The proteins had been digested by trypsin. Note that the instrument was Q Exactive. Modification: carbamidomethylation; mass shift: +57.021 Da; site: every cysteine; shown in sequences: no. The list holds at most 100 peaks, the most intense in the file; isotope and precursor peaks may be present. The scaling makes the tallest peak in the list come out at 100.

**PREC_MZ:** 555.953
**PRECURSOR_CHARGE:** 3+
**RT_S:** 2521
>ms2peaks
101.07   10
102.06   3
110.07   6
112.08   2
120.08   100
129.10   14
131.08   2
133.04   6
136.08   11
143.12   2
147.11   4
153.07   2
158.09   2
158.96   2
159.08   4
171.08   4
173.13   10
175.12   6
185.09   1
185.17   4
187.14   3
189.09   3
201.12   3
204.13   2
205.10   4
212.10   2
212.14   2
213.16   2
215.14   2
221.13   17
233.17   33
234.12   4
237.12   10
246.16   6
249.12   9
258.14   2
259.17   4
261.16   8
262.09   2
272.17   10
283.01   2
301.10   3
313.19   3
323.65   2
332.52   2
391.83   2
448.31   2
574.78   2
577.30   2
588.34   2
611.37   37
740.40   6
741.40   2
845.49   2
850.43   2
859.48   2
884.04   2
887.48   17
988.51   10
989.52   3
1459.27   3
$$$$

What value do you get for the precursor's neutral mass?
1664.837 Da [(m/z − 1.00728) × 3].

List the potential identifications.
FLVGTCTFEPNKPR
Match confidence: 99%

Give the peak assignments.
ion	m/z
imm. E	102.06
imm. F	120.08
internal-GT-28	131.08
imm. C(cam)	133.04
y1-17	158.09
internal-GT	159.08
y1	175.12
internal-LV-28	185.17
internal-PN	212.10
internal-LV	213.16
internal-TF-28	221.13
a2	233.17
internal-TF	249.12
internal-VGT	258.14
b2	261.16
internal-TC	262.09
y2	272.17
y9(2+)	574.78
y5	611.37
y6	740.40
y6+i	741.40
y7	887.48

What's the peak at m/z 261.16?
Peak at m/z 261.16, assigned b2: the first 2 residues (FL), charge 1+.

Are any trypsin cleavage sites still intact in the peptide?
Zero missed sites.

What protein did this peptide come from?
CRISPR-associated endonuclease Cas9 (csn1, S6A330, Treponema pedis), residues 261 to 274.